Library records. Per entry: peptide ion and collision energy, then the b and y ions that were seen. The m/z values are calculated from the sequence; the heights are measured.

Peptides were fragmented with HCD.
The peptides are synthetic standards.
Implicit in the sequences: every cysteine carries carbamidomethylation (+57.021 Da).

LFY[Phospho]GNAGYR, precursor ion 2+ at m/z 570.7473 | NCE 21
1) 175.119, int 5 (y1)
2) 261.160, int 32 (b2)
3) 338.182, int 2 (y2)
4) 395.204, int 12 (y3)
5) 440.671, int 3 (y7^2)
6) 466.241, int 7 (y4)
7) 504.189, int 19 (b3)
8) 514.205, int 78 (y8^2)
9) 561.211, int 5 (b4)
10) 580.284, int 4 (y5)
11) 637.305, int 25 (y6)
12) 675.254, int 4 (b5)
13) 746.291, int 4 (b6)
14) 880.335, int 100 (y7)
15) 1027.403, int 12 (y8)

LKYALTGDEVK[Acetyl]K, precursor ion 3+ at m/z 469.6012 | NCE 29
1) 147.113, int 15 (y1)
2) 242.186, int 13 (b2)
3) 295.189, int 2 (b5^2)
4) 317.218, int 67 (y2)
5) 330.682, int 6 (y5^2)
6) 345.713, int 6 (b6^2)
7) 359.193, int 2 (y6^2)
8) 405.250, int 4 (b3)
9) 409.716, int 16 (y7^2)
10) 416.287, int 54 (y3)
11) 431.737, int 2 (b8^2)
12) 476.287, int 26 (b4)
13) 545.329, int 47 (y4)
14) 589.371, int 28 (b5)
15) 647.356, int 12 (y11^2)
16) 660.356, int 43 (y5)
17) 690.419, int 5 (b6)
18) 717.378, int 100 (y6)
19) 747.440, int 2 (b7)
20) 818.425, int 34 (y7)
21) 862.467, int 7 (b8)
22) 931.509, int 2 (y8)
23) 991.509, int 2 (b9)
24) 1002.547, int 3 (y9)

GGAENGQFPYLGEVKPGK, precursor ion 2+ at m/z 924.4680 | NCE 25
1) 147.113, int 5 (y1)
2) 186.087, int 8 (b3)
3) 204.134, int 18 (y2)
4) 301.187, int 97 (y3)
5) 315.130, int 9 (b4)
6) 429.173, int 13 (b5)
7) 429.282, int 29 (y4)
8) 528.350, int 11 (y5)
9) 657.393, int 7 (y6)
10) 710.385, int 5 (y13^2)
11) 714.414, int 31 (y7)
12) 761.321, int 23 (b8)
13) 767.407, int 12 (y14^2)
14) 827.499, int 11 (y8)
15) 1087.615, int 100 (y10)
16) 1134.521, int 13 (b11)
17) 1234.683, int 42 (y11)
18) 1320.585, int 6 (b13)
19) 1362.742, int 6 (y12)
20) 1419.763, int 11 (y13)
21) 1547.749, int 10 (b15)

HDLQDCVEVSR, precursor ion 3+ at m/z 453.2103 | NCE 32
1) 175.119, int 14 (y1)
2) 181.113, int 1 (y3^2)
3) 247.622, int 7 (b4^2)
4) 253.093, int 20 (b2)
5) 262.151, int 15 (y2)
6) 305.135, int 9 (b5^2)
7) 361.219, int 35 (y3)
8) 366.177, int 25 (b3)
9) 375.184, int 1 (y6^2)
10) 490.262, int 100 (y4)
11) 494.236, int 30 (b4)
12) 589.330, int 33 (y5)
13) 609.263, int 29 (b5)
14) 749.361, int 6 (y6)
15) 769.293, int 19 (b6)
16) 864.388, int 3 (y7)
17) 868.362, int 2 (b7)
18) 997.404, int 1 (b8)

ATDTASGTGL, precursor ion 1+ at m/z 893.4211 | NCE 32
1) 173.092, int 56 (b2)
2) 189.123, int 33 (y2)
3) 288.119, int 83 (b3)
4) 290.171, int 44 (y3)
5) 389.167, int 100 (b4)
6) 434.225, int 51 (y5)
7) 460.204, int 73 (b5)
8) 505.262, int 19 (y6)
9) 547.236, int 46 (b6)
10) 604.257, int 35 (b7)
11) 705.305, int 25 (b8)

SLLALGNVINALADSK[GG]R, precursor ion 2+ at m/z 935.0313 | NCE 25
1) 175.119, int 7 (y1)
2) 201.123, int 10 (b2)
3) 314.207, int 29 (b3)
4) 385.245, int 58 (b4)
5) 417.257, int 5 (y2)
6) 498.329, int 27 (b5)
7) 504.289, int 23 (y3)
8) 555.350, int 10 (b6)
9) 619.316, int 27 (y4)
10) 657.860, int 2 (y11^2)
11) 669.393, int 9 (b7)
12) 686.371, int 10 (y12^2)
13) 690.353, int 41 (y5)
14) 742.913, int 28 (y13^2)
15) 768.461, int 51 (b8)
16) 778.431, int 37 (y14^2)
17) 803.437, int 27 (y6)
18) 834.973, int 32 (y15^2)
19) 874.474, int 25 (y7)
20) 881.545, int 16 (b9)
21) 988.517, int 72 (y8)
22) 995.588, int 4 (b10)
23) 1066.625, int 16 (b11)
24) 1101.601, int 100 (y9)
25) 1179.710, int 8 (b12)
26) 1200.670, int 24 (y10)
27) 1250.747, int 5 (b13)
28) 1314.712, int 27 (y11)
29) 1365.774, int 5 (b14)
30) 1371.734, int 90 (y12)
31) 1484.818, int 21 (y13)
32) 1555.855, int 9 (y14)
33) 1694.944, int 2 (b16)

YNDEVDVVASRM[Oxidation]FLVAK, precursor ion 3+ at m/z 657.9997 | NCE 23
1) 147.113, int 4 (y1)
2) 218.150, int 4 (y2)
3) 278.114, int 31 (b2)
4) 317.218, int 2 (y3)
5) 393.140, int 9 (b3)
6) 484.273, int 2 (y8^2)
7) 519.792, int 6 (y9^2)
8) 522.183, int 6 (b4)
9) 569.326, int 9 (y10^2)
10) 618.860, int 10 (y11^2)
11) 621.251, int 1 (b5)
12) 676.374, int 47 (y12^2)
13) 725.908, int 43 (y13^2)
14) 790.429, int 21 (y14^2)
15) 847.943, int 100 (y15^2)
16) 904.964, int 38 (y16^2)

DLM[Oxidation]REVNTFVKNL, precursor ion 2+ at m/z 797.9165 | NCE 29
1) 132.102, int 3 (y1)
2) 229.118, int 23 (b2)
3) 246.145, int 28 (y2)
4) 374.240, int 99 (y3)
5) 376.154, int 2 (b3)
6) 437.708, int 4 (b7^2)
7) 473.308, int 21 (y4)
8) 488.232, int 31 (b8^2)
9) 532.255, int 4 (b4)
10) 561.766, int 15 (b9^2)
11) 611.300, int 8 (b10^2)
12) 620.377, int 7 (y5)
13) 661.297, int 5 (b5)
14) 675.348, int 8 (b11^2)
15) 721.424, int 3 (y6)
16) 732.369, int 79 (b12^2)
17) 740.403, int 13 (y12^2)
18) 760.366, int 16 (b6)
19) 835.467, int 4 (y7)
20) 874.409, int 13 (b7)
21) 975.456, int 32 (b8)
22) 1122.525, int 54 (b9)
23) 1221.593, int 100 (b10)
24) 1349.688, int 8 (b11)

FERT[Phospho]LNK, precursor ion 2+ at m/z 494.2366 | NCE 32
1) 147.113, int 100 (y1)
2) 261.156, int 48 (y2)
3) 277.118, int 25 (b2)
4) 356.181, int 8 (y5^2)
5) 374.240, int 14 (y3)
6) 420.702, int 5 (y6^2)
7) 433.219, int 26 (b3)
8) 614.233, int 12 (b4)
9) 711.355, int 7 (y5)
10) 841.360, int 42 (b6)

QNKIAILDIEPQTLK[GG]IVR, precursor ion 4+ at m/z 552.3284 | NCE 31
1) 175.119, int 8 (y1)
2) 243.109, int 1 (b2)
3) 274.187, int 5 (y2)
4) 278.166, int 2 (b5^2)
5) 315.208, int 2 (y4^2)
6) 334.708, int 2 (b6^2)
7) 371.204, int 2 (b3)
8) 371.750, int 2 (y5^2)
9) 387.271, int 10 (y3)
10) 391.250, int 1 (b7^2)
11) 422.274, int 1 (y6^2)
12) 448.764, int 4 (b8^2)
13) 484.288, int 3 (b4)
14) 505.306, int 1 (b9^2)
15) 534.830, int 100 (y8^2)
16) 555.325, int 13 (b5)
17) 569.827, int 2 (b10^2)
18) 599.351, int 5 (y9^2)
19) 629.409, int 20 (y4)
20) 655.893, int 2 (y10^2)
21) 668.409, int 14 (b6)
22) 682.383, int 2 (b12^2)
23) 713.407, int 10 (y11^2)
24) 732.906, int 1 (b13^2)
25) 742.493, int 10 (y5)
26) 769.949, int 5 (y12^2)
27) 781.493, int 1 (b7)
28) 843.541, int 15 (y6)
29) 896.520, int 6 (b8)
30) 971.600, int 4 (y7)
31) 1068.652, int 25 (y8)
32) 1138.647, int 1 (b10)
33) 1197.695, int 3 (y9)